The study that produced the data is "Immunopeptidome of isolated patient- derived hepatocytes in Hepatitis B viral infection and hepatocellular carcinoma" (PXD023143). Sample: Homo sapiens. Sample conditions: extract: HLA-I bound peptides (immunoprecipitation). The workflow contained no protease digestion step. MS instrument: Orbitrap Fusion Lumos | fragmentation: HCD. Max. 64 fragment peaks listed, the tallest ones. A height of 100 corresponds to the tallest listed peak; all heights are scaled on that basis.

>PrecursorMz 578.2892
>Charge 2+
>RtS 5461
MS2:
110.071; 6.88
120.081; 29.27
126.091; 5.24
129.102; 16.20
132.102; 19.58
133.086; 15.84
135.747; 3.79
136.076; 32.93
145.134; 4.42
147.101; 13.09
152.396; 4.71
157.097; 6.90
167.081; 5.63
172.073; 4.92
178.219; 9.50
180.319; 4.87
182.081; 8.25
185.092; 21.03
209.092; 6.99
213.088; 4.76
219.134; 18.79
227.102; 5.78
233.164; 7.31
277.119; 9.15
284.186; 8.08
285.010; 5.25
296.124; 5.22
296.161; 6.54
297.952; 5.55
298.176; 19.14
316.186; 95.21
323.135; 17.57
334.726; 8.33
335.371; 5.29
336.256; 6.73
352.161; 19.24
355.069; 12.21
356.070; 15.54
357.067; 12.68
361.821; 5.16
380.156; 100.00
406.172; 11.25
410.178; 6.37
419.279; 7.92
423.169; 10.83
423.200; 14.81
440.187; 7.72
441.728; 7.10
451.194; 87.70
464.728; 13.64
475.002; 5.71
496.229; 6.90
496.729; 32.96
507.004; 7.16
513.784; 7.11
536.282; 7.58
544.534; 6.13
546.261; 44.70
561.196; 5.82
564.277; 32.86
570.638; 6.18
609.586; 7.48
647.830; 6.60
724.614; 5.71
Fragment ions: 132.102 = y1+ +L, 219.134 = y2+ +S, 316.186 = y3+ +P, 209.092 = b2+ +(pyro)-QP, 323.135 = b3+ +N, 380.156 = b4+ +G, 451.194 = b5+ +A, 564.277 = b6+ +I, 298.176 = y3-H2O+, 546.261 = b6-H2O+, 352.161 = a4+, 423.200 = a5+, 536.282 = a6+, 157.097 = int. PS-CO, 167.081 = int. PS-H2O, 172.073 = int. NG, 185.092 = int. PS, 227.102 = int. EP, 277.119 = int. FE, 120.081 = immonium F
Peptide candidates:
* (pyro)-QPNGAIFEPSL - 99%
Mods: cyclisation to pyroglutamate on the N-terminus; Chemical formula: C53H78N12O17; Precursor mass error: +2.6 ppm; Backbone bonds with an ion: 8 of 10; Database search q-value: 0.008; From protein: Platelet glycoprotein 4 (CD36, P16671); Organism: Homo sapiens; Residues the ladder does not order: Q1-P2, F7-E8